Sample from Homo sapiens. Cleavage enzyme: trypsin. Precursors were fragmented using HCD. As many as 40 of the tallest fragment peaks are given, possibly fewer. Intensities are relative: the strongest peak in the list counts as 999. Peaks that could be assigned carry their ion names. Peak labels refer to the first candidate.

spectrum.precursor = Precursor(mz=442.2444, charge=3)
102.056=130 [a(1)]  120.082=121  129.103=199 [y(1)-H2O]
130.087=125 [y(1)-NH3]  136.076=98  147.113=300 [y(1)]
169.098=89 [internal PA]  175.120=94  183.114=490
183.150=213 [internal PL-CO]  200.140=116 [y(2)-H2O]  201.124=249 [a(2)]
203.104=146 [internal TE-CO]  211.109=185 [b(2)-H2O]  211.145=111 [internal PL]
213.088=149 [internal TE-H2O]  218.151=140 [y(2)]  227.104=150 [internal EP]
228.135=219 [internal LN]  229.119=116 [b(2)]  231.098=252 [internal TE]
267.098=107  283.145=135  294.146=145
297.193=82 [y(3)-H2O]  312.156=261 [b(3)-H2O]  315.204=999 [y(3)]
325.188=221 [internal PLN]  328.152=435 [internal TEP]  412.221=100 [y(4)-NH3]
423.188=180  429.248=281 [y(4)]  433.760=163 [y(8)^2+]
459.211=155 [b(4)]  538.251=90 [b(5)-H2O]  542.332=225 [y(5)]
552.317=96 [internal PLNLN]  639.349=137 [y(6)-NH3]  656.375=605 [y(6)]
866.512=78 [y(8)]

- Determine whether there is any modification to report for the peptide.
  None to report.

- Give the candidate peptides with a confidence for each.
  1. EVTEPLNLNPAK (prob. 99%)

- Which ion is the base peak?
  At m/z 315.204 the ion is y(3), which denotes the last 3 residues (PAK), charge 1+.

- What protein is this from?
  N-acylneuraminate cytidylyltransferase (CMAS, Q8NFW8), residues 189 to 200.